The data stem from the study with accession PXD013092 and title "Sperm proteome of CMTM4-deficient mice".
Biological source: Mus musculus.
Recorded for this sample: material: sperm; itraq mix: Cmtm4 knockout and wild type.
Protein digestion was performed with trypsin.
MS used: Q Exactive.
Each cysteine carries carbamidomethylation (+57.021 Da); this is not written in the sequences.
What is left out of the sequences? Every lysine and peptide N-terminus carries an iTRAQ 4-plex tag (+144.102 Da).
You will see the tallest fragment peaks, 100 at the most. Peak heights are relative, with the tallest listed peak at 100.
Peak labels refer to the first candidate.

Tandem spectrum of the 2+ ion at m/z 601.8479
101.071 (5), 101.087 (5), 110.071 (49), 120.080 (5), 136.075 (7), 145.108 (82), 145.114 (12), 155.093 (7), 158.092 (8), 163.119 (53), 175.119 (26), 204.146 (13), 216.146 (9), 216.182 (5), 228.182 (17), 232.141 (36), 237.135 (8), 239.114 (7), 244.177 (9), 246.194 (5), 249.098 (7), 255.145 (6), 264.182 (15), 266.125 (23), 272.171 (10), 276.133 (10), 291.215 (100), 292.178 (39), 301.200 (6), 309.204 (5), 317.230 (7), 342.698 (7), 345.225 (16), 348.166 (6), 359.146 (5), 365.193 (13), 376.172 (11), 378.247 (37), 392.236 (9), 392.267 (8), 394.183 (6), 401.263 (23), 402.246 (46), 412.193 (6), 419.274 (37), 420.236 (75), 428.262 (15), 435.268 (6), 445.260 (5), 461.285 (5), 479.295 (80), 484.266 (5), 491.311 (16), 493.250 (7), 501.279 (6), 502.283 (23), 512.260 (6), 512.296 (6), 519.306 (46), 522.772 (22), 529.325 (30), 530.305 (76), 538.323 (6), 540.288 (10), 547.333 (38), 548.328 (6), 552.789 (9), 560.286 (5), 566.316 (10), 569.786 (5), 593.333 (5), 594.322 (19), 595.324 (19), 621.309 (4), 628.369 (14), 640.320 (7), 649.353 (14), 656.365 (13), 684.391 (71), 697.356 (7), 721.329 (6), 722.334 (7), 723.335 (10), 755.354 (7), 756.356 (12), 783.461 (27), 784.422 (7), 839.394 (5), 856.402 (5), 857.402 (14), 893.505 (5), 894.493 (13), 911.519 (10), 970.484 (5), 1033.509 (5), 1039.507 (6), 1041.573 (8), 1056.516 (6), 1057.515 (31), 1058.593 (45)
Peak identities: 101.071 [immonium Q]; 110.071 [immonium H]; 120.080 [immonium F]; 145.108 [tag ion]; 237.135 [internal VH]; 264.182 [a1]; 266.125 [internal HQ]; 291.215 [y1]; 292.178 [b1]; 342.698 [y4(2+)]; 365.193 [internal QVH]; 392.236 [y5(2+)]; 394.183 [internal HQQ]; 401.263 [y2-H2O]; 402.246 [y2-NH3]; 419.274 [y2]; 420.236 [b2]; 491.311 [a3]; 493.250 [internal QVHQ]; 502.283 [b3-NH3]; 519.306 [b3]; 529.325 [y3-H2O]; 530.305 [y3-NH3]; 547.333 [y3]; 593.333 [precursor-NH3(2+)]; 628.369 [a4]; 656.365 [b4]; 684.391 [y4]; 783.461 [y5]; 784.422 [b5]; 894.493 [y6-NH3]; 911.519 [y6]
Candidates:
* FQVHQQK [near certain, 99%]
Elemental formula: C49[13C]6H87N15[15N]2O13
Theoretical neutral mass: 1201.6811 Da
Precursor mass error: +0.1 ppm
Explained intensity: 54%
Bond coverage: 6 of 6
Protein match: Guanine nucleotide-exchange factor SEC12 (Preb, Q9WUQ2)
Residues: 95-101
Organism: Mus musculus
Measured neutral mass: 1201.681 Da
Order not shown by the fragments: none